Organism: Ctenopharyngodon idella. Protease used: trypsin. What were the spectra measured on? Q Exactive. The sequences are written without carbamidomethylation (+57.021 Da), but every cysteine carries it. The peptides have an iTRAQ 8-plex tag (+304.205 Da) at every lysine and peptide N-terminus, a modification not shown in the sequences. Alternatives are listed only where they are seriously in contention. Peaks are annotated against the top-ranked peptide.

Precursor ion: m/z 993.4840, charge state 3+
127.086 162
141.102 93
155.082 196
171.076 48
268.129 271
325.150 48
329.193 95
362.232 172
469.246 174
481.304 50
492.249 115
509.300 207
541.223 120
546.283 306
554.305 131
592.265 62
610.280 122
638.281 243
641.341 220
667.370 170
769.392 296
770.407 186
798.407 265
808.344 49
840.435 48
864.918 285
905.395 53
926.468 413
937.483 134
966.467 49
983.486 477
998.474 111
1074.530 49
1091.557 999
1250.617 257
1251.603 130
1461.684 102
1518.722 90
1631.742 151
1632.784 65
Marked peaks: y13 1091.557 | b7 983.486 | b6 926.468 | y13²⁺ 546.283 | y9 769.392 | y20²⁺ 864.918 | internal-GPP[+15.9949] 268.129 | b5 798.407 | b10 1250.617 | y7 641.341 | b2 509.300 | internal-GP 155.082 | y11²⁺ 469.246 | b1 362.232 | b4 667.370 | internal-GP-CO 127.086 | y11 937.483 | y6 554.305 | internal-P[+15.9949]GPSGE 541.223 | y23²⁺ 998.474 | y17 1461.684 | y3 329.193 | y18 1518.722 | a2 481.304 | b7-NH3 966.467 | y13-NH3 1074.530 | internal-P[+15.9949]G 171.076 | internal-GPP[+15.9949]G 325.150 | y10 840.435
Best match: GFTGMQGPP[+15.9949]GPP[+15.9949]GPSGEPGPAGASGPAGPR
Match confidence: likely